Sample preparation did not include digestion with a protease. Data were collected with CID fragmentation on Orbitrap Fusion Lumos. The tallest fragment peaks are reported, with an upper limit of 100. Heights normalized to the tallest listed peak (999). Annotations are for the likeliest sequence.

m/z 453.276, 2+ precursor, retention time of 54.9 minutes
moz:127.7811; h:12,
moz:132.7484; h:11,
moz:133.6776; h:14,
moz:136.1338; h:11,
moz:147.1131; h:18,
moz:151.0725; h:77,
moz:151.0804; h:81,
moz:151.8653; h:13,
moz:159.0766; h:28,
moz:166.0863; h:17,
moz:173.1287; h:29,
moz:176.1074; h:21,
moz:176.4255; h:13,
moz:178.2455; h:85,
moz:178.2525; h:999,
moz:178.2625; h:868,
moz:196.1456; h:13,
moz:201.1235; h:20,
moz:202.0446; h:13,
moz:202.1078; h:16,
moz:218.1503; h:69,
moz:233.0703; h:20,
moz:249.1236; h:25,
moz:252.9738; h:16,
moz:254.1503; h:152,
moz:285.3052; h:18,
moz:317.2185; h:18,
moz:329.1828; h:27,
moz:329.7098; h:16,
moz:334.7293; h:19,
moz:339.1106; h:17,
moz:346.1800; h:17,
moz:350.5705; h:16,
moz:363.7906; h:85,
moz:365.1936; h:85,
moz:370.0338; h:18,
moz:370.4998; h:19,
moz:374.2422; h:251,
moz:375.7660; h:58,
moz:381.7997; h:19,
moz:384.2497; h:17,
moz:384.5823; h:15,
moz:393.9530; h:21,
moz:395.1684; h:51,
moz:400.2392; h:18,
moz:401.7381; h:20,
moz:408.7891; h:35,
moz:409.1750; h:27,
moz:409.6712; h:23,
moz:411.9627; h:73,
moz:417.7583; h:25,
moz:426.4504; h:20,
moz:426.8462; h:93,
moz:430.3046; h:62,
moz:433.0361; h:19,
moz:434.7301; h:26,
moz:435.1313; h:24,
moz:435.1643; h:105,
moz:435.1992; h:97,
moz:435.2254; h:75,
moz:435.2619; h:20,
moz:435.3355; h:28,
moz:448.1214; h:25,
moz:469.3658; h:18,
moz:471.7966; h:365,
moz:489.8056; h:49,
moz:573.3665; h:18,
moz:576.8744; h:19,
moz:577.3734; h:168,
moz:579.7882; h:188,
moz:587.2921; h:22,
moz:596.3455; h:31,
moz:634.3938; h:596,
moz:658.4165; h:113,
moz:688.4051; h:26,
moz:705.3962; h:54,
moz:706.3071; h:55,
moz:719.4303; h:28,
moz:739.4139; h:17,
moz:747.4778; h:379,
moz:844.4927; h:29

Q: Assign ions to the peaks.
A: 147.1131: y1, 159.0766: b2, 201.1235: y2-NH3, 218.1503: y2, 254.1503: b3-H2O, 317.2185: y3, 329.1828: b4, 374.2422: y7++, 417.7583: y8++, 430.3046: y4, 577.3734: y5, 634.3938: y6, 688.4051: b7, 747.4778: y7

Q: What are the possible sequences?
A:
#1 ASLGFLVAK: high

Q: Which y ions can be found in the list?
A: y1, y2, y3, y4, y5, y6, y7 and y8.

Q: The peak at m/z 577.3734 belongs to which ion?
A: At m/z 577.3734: y5, corresponding to the last 5 residues (FLVAK), charge 1+.

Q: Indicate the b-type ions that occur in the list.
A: b2, b4 and b7.

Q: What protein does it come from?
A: Zinc finger protein 517 (ZNF517, Q6ZMY9), residues 51 to 59.